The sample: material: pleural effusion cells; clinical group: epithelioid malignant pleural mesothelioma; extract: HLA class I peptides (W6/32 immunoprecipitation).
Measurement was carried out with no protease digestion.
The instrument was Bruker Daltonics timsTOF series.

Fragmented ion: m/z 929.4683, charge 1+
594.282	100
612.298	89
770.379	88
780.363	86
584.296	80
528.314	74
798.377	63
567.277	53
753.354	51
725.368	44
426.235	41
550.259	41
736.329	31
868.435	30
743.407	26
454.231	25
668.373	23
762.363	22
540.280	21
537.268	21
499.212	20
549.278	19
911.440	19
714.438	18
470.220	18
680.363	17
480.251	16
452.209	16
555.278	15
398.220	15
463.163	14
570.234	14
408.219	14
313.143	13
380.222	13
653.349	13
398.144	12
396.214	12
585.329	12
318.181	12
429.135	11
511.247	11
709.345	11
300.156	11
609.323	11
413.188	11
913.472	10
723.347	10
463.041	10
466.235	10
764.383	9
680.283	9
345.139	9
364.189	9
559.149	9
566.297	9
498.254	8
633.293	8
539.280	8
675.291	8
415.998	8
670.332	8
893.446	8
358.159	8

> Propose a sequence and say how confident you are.
GEGTGPIWL (99%)

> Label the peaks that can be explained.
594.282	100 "b_7-H2O"
612.298	89 "b_7"
770.379	88 "a_8"
780.363	86 "b_8-H2O"
584.296	80 "a_7"
528.314	74 "y_4"
798.377	63 "b_8"
567.277	53 "?"
753.354	51 "?"
725.368	44 "?"
426.235	41 "?"
550.259	41 "?"
736.329	31 "?"
868.435	30 "?"
743.407	26 "y_7"
454.231	25 "?"
668.373	23 "y_6-H2O"
762.363	22 "?"
540.280	21 "?"
537.268	21 "?"
499.212	20 "b_6"
549.278	19 "?"
911.440	19 "?"
714.438	18 "?"
470.220	18 "?"
680.363	17 "?"
480.251	16 "?"
452.209	16 "?"
555.278	15 "?"
398.220	15 "?"
463.163	14 "?"
570.234	14 "?"
408.219	14 "?"
313.143	13 "?"
380.222	13 "?"
653.349	13 "?"
398.144	12 "?"
396.214	12 "?"
585.329	12 "y_5"
318.181	12 "y_2"
429.135	11 "?"
511.247	11 "?"
709.345	11 "?"
300.156	11 "?"
609.323	11 "?"
413.188	11 "?"
913.472	10 "?"
723.347	10 "?"
463.041	10 "?"
466.235	10 "?"
764.383	9 "?"
680.283	9 "?"
345.139	9 "b_4"
364.189	9 "?"
559.149	9 "?"
566.297	9 "?"
498.254	8 "?"
633.293	8 "?"
539.280	8 "?"
675.291	8 "?"
415.998	8 "?"
670.332	8 "?"
893.446	8 "?"
358.159	8 "?"